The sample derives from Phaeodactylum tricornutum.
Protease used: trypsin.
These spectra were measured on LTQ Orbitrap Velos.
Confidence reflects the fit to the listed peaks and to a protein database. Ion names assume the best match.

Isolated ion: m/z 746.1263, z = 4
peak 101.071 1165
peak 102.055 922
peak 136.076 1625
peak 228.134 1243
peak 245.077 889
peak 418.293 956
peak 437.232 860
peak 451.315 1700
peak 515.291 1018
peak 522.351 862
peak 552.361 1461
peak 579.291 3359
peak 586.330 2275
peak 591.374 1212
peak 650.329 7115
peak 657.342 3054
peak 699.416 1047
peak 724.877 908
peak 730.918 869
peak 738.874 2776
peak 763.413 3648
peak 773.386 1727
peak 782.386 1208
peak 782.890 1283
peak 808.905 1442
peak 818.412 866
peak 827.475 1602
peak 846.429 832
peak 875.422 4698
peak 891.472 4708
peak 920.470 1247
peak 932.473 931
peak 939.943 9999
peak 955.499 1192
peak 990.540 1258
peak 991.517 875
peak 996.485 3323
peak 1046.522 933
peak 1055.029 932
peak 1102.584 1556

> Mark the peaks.
101.071 immonium Q
102.055 immonium E
136.076 immonium Y
228.134 int(VQ)
245.077 int(DE)
418.293 b1+
437.232 y8-H2O++
515.291 y5-CH4SO+
579.291 y5+
586.330 y6-CH4SO+
650.329 y6+
657.342 b9++
699.416 y7-CH4SO+
738.874 b10++
763.413 y7+
773.386 b11-H2O++
782.386 b11++
782.890 b11++ M+1
808.905 b12-H2O++
827.475 y8-CH4SO+
875.422 b13++
891.472 y8+
939.943 b14++
990.540 y9+
996.485 b15++
1102.584 b7+

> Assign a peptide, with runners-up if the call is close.
(+304.21)-IGN(+0.98)HIDFPNYSADELVQIASVM(+15.99)AR, 0.85

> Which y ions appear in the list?
y5, y6, y7, y8 and y9.

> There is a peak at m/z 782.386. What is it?
What appears at m/z 782.386 is b11++, namely the first 11 residues (IGNHIDFPNYS), charge 2+.